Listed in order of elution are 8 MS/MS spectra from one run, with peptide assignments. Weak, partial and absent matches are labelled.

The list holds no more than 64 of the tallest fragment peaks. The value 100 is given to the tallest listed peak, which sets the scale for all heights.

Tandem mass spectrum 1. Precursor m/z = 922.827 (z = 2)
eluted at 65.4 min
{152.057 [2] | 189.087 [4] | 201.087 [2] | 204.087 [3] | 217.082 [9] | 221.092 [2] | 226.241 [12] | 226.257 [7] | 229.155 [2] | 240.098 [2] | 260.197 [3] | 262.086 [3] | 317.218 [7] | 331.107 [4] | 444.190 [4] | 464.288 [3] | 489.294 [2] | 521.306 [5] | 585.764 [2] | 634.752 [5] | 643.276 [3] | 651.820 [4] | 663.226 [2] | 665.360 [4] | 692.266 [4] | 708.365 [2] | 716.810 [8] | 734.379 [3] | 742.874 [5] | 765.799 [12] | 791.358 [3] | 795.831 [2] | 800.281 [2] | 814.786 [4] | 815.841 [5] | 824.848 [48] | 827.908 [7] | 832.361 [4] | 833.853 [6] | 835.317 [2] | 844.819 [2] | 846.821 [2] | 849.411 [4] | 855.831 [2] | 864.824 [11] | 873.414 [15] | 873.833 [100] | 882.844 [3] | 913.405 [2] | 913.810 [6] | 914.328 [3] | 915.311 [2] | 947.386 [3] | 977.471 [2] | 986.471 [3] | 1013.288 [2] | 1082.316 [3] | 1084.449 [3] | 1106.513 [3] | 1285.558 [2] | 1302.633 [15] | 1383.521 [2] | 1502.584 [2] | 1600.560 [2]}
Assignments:
260.197  y2+
317.218  y3+
464.288  y4+
521.306  y5+
665.360  y7+
832.361  y8+
947.386  y9+
1084.449  y10+
814.786  y14++
217.082  b2+
1013.288  b8+
734.379  y8-H3PO4+
849.411  y9-H3PO4+
986.471  y10-H3PO4+
634.752  y12-H3PO4++
1383.521  y13-H3PO4+
692.266  y13-H3PO4++
765.799  y14-H3PO4++
663.226  b6-H3PO4+
800.281  b7-H3PO4+
915.311  b8-H3PO4+
1082.316  b9-H3PO4+
1600.560  b15-H3PO4+
189.087  a2+
873.833  precursor-H3PO4++
913.810  precursor-H2O++
Best match: SEFDS[Phospho]DHDS[Phospho]GSGFGLK (0.95)
Modified residues: phosphorylation on S5 and phosphorylation on S9 | Chemical formula: C71H103N19O35P2 | Intensity explained: 49% | Order not shown by the fragments: S1-E2, F3-D6, G10-S11, L15-K16

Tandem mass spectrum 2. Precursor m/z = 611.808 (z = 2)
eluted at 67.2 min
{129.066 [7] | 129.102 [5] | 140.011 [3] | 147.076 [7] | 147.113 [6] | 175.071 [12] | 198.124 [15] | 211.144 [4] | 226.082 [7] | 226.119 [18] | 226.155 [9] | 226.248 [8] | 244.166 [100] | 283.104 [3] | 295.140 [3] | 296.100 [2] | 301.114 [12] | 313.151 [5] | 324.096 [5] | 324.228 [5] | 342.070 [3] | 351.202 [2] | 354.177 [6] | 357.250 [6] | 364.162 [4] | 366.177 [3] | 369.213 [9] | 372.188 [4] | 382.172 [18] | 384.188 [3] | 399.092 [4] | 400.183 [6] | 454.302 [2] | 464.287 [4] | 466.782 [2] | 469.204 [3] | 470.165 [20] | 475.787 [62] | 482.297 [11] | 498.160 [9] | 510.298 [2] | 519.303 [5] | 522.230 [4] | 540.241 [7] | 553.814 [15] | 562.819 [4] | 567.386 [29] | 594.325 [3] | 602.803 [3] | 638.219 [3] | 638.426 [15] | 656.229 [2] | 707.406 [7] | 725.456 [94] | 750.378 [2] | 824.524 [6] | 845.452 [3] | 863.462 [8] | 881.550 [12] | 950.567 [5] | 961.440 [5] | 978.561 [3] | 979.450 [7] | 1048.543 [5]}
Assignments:
147.113  y1+
244.166  y2+
357.250  y3+
567.386  y5+
638.426  y6+
725.456  y7+
824.524  y8+
881.550  y9+
1048.543  y10+
175.071  b2+
342.070  b3+
399.092  b4+
498.160  b5+
656.229  b7+
979.450  b10+
129.102  y1-H2O+
226.155  y2-H2O+
950.567  y10-H3PO4+
475.787  y10-H3PO4++
519.303  y11-H3PO4++
301.114  b4-H3PO4+
400.183  b5-H3PO4+
638.219  b7-H2O+
961.440  b10-H2O+
147.076  a2+
470.165  a5+
562.819  precursor-H3PO4++
602.803  precursor-H2O++
211.144  PL internal
324.096  S[Phospho]GV internal
324.228  PLI internal
369.213  SAPL internal
Best match: SSS[Phospho]GVSAPLIPK (0.99)
Modified residues: phosphorylation on S3 | Chemical formula: C50H88N13O20P | Intensity explained: 72% | From protein: Copper transporter 5 (COPT5, Q93VM8) | Order not shown by the fragments: P8-L9

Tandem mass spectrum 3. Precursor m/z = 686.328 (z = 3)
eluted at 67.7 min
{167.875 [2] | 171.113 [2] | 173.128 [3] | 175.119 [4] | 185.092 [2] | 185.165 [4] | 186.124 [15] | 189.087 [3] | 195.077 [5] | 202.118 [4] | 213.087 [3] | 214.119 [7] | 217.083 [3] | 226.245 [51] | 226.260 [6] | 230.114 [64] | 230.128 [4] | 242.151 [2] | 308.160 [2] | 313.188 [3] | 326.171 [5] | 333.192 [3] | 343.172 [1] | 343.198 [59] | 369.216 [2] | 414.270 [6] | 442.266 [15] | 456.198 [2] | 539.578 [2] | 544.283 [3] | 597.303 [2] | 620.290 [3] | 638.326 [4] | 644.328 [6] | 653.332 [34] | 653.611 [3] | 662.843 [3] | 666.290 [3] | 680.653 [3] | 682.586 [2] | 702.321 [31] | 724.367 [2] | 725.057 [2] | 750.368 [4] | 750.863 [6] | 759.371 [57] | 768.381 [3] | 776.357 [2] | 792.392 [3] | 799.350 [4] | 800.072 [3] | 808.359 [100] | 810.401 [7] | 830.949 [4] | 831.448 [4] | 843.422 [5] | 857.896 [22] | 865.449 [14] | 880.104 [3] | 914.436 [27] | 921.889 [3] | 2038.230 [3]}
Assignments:
175.119  y1+
597.303  y5+
702.321  y12++
808.359  y14++
857.896  y15++
914.436  y16++
230.114  b2+
343.198  b3+
442.266  b4+
653.332  y12-H3PO4++
759.371  y14-H3PO4++
799.350  y14-H2O++
865.449  y16-H3PO4++
213.087  b2-NH3+
326.171  b3-NH3+
202.118  a2+
414.270  a4+
680.653  precursor-NH3+++
185.092  PS internal
242.151  QL internal
Best match: TQLVPDPTTRPSS[Phospho]SSFTR (0.35) or TQLVPDPTTRPS[Phospho]SSSFTR (0.30) or TQLVPDPTT[Phospho]RPSSSSFTR (0.05) or TQLVPDPT[Phospho]TRPSSSSFTR (0.05)
Positional isomers that this scan does not fully resolve.

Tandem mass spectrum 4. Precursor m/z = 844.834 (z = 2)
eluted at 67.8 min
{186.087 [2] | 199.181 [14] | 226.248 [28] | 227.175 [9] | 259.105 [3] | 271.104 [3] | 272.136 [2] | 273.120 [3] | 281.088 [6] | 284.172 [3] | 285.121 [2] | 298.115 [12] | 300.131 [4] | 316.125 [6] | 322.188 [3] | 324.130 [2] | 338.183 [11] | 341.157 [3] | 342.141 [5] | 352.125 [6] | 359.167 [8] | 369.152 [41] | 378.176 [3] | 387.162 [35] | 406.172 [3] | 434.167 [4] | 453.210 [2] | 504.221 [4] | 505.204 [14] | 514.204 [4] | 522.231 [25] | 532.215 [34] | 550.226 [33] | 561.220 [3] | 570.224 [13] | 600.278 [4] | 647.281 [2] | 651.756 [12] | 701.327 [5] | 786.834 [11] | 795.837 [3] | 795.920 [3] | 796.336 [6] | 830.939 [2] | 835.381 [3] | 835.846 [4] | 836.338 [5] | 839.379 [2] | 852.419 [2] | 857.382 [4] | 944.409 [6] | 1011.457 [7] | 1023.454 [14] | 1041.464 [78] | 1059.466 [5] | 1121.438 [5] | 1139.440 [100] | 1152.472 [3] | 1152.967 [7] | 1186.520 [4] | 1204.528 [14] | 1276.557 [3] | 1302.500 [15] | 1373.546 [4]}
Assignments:
338.183  y2+
453.210  y3+
600.278  y4+
701.327  y5+
1139.440  y9+
570.224  y9++
1302.500  y10+
651.756  y10++
1373.546  y11+
259.105  b4+
316.125  b5+
387.162  b6+
550.226  b7+
647.281  b8+
857.382  y7-H3PO4+
944.409  y8-H3PO4+
1041.464  y9-H3PO4+
1121.438  y9-H2O+
561.220  y9-H2O++
1204.528  y10-H3PO4+
298.115  b5-H2O+
369.152  b6-H2O+
532.215  b7-H2O+
359.167  a6+
522.231  a7+
186.087  GGA internal
272.136  DR internal
Best match: SGGGGAYPSS[Phospho]STFDRY (0.50) or SGGGGAYPSSS[Phospho]TFDRY (0.45)
Positional isomers that this scan does not fully resolve.

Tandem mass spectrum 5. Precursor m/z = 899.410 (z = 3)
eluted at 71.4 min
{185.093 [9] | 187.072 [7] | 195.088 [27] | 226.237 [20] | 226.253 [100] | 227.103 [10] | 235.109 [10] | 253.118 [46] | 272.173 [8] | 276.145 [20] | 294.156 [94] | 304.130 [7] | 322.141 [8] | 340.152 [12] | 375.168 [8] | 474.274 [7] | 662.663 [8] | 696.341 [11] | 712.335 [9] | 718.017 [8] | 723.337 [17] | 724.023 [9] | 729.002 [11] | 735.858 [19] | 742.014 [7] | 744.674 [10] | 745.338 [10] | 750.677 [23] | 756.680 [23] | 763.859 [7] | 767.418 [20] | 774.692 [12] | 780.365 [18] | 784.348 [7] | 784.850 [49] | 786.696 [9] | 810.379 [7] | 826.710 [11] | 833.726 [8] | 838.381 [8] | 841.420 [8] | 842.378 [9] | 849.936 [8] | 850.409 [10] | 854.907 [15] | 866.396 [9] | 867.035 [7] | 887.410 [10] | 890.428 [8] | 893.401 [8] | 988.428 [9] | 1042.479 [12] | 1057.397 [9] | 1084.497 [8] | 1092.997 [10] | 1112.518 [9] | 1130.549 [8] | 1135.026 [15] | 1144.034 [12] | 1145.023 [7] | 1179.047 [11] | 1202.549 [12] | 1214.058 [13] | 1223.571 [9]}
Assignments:
253.118  y2+
340.152  y3+
988.428  y10+
195.088  b2+
294.156  b3+
854.907  b16++
1042.479  b20++
1092.997  b21++
1179.047  b23++
235.109  y2-H2O+
322.141  y3-H2O+
1145.023  y22-NH3++
276.145  b3-H2O+
767.418  b8-H3PO4+
810.379  b15-H2O++
1084.497  b21-NH3++
1135.026  b22-NH3++
1214.058  b24-NH3++
893.401  precursor-H2O+++
Best match: HGVPPPLS[Phospho]PETDKTTASSSNTTASSF (0.85)
Modified residues: phosphorylation on S8 | Chemical formula: C111H175N30O46P | Intensity explained: 37% | Order not shown by the fragments: H1-G2, P4-A16, S17-N20, T22-A23, S25-F26

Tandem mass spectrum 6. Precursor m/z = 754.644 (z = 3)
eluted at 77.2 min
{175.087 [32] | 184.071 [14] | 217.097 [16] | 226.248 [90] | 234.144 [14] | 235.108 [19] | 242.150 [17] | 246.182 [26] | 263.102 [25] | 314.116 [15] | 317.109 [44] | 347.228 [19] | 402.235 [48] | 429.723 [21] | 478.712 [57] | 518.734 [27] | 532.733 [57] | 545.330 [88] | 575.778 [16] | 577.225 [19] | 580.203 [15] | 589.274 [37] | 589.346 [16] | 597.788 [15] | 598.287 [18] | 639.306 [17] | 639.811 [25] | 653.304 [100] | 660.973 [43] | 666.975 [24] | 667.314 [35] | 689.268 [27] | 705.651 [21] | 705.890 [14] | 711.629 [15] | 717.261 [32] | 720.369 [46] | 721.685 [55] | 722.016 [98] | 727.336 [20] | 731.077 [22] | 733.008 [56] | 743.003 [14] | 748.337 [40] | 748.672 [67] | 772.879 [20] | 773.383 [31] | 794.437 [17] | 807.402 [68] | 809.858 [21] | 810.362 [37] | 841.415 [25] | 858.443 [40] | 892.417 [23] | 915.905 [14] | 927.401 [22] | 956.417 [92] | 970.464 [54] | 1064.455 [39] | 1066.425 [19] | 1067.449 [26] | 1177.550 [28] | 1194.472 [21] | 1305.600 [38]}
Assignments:
234.144  y2+
402.235  y4+
720.369  y7+
807.402  y8+
970.464  y9+
317.109  b4+
577.225  b6+
184.071  b3-H2O+
1194.472  b12-H3PO4+
Best match: GSGDPYGSES[Phospho]FQYSGNFPASK (0.65) or GSGDPYGS[Phospho]ESFQYSGNFPASK (0.20)
Positional isomers that this scan does not fully resolve.

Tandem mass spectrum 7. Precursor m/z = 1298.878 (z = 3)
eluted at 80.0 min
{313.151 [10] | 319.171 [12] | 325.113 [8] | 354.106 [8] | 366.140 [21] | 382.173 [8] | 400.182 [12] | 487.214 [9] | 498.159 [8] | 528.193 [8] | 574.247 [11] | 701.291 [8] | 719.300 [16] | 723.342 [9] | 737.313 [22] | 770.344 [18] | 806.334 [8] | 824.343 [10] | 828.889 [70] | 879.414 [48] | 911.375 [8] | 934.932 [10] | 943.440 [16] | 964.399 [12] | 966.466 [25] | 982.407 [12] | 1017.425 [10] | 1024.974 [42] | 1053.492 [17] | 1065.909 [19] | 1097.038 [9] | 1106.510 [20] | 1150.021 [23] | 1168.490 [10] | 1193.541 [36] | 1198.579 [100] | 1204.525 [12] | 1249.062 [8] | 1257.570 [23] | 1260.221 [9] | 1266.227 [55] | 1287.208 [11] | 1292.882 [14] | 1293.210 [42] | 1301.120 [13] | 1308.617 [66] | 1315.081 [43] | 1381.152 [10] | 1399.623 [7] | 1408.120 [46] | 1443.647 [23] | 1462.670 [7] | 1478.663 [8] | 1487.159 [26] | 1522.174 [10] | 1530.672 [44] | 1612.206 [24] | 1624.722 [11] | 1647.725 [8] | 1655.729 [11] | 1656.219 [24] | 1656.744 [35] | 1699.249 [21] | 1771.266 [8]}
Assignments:
319.171  y3+
770.344  y7+
966.466  y9+
1053.492  y10+
1308.617  y13+
723.342  y14++
828.889  y16++
879.414  y17++
943.440  y18++
1024.974  y19++
1106.510  y20++
1150.021  y21++
1193.541  y22++
1257.570  y23++
1315.081  y24++
1408.120  y25++
1443.647  y26++
1487.159  y27++
1530.672  y28++
1612.206  y29++
1655.729  y30++
1699.249  y31++
1771.266  y33++
354.106  b3+
498.159  b5+
934.932  y18-NH3++
1249.062  y23-NH3++
1399.623  y25-NH3++
1522.174  y28-NH3++
313.151  b4-H3PO4+
400.182  b5-H3PO4+
487.214  b6-H3PO4+
574.247  b7-H3PO4+
737.313  b8-H3PO4+
824.343  b9-H3PO4+
911.375  b10-H3PO4+
982.407  b11-H3PO4+
1168.490  b12-H3PO4+
1266.227  precursor-H3PO4+++
1292.882  precursor-H2O+++
1293.210  precursor-NH3+++
1656.219  y30++ 13C
Best match: S[Phospho]VSGSSSYSSAWDQSSYYQTPNHPSASPVSSYNSGR (0.55) or SVS[Phospho]GSSSYSSAWDQSSYYQTPNHPSASPVSSYNSGR (0.40)
Positional isomers that this scan does not fully resolve.

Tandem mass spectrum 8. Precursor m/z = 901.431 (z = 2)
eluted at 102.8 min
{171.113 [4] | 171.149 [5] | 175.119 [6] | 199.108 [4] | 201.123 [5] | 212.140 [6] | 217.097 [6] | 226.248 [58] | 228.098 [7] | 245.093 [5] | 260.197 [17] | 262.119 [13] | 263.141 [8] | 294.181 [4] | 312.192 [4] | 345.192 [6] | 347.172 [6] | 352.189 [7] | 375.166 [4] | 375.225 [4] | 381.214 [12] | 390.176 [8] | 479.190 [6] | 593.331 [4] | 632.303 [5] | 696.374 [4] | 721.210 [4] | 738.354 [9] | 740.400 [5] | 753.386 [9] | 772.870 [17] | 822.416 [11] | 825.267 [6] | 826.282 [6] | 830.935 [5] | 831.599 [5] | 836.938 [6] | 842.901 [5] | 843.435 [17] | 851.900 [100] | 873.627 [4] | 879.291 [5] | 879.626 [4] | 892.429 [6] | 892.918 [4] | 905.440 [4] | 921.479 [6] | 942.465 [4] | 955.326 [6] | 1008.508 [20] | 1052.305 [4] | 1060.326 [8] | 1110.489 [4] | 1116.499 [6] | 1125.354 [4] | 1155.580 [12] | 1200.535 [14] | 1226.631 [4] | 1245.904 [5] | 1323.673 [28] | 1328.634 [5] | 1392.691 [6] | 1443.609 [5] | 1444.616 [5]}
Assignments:
175.119  y1+
822.416  y7+
921.479  y8+
1008.508  y9+
1155.580  y10+
1323.673  y12+
199.108  b2+
312.192  b3+
479.190  b4+
1392.691  y13-H3PO4+
753.386  y14-H3PO4++
294.181  b3-H2O+
381.214  b4-H3PO4+
696.374  b7-H3PO4+
171.113  a2+
892.429  precursor-H2O++
892.918  precursor-NH3++
Best match: TPLS[Phospho]PAFSVTSQSPFR (0.99)
Modified residues: phosphorylation on S4 | Chemical formula: C78H121N20O27P | Intensity explained: 25% | Order not shown by the fragments: T1-P2, P5-A6, T10-F15

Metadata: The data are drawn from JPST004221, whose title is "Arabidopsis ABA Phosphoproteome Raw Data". Sample: Arabidopsis thaliana. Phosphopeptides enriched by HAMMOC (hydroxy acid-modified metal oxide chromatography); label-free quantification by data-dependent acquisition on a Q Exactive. Sample conditions: strain: Col-0; genotype: wild type; material: root; treatment: abscisic acid (ABA); dose: 50 µM; time: 0 min; extract: phosphopeptide enrichment (HAMMOC). Proteins were proteolysed with trypsin. Spectra were acquired by HCD fragmentation; the instrument was Q Exactive.